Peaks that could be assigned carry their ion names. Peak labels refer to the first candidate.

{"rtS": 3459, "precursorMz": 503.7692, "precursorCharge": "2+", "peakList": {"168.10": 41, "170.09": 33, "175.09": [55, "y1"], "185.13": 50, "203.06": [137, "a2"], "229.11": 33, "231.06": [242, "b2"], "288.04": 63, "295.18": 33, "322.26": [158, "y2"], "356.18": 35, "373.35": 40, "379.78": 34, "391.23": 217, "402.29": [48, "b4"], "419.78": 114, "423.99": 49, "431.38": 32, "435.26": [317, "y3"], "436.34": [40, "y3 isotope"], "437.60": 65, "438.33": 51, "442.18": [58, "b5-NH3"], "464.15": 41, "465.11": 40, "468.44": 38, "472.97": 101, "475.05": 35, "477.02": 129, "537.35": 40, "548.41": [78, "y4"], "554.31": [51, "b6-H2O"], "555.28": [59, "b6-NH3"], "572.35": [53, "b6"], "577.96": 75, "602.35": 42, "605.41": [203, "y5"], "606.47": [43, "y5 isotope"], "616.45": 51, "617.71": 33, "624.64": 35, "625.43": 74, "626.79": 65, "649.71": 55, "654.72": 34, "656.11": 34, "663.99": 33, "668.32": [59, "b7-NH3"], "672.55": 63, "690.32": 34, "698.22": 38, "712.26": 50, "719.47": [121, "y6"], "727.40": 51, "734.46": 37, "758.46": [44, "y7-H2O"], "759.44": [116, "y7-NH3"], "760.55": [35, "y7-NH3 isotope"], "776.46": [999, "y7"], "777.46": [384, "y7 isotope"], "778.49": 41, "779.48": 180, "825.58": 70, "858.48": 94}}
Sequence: TEGNGLLFR (almost certain)
Mods: none
Elemental formula: C44H71N13O14
Error: -0.5 ppm
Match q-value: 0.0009
Observed mass: 1005.524 Da
Residues whose order the peaks leave open: T1-E2

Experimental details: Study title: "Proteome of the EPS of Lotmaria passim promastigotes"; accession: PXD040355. Recorded for this sample: organism: Lotmaria passim; material: extracellular polymeric substances with extracellular vesicles from promastigotes; time: late-log phase; extract: 100,000 x g ultracentrifugation pellet, in-gel trypsin digest. enzyme=trypsin. Instrument = LTQ Orbitrap Velos; fragmentation = CID. Fragment masses are of low resolution, good to about 0.5 m/z.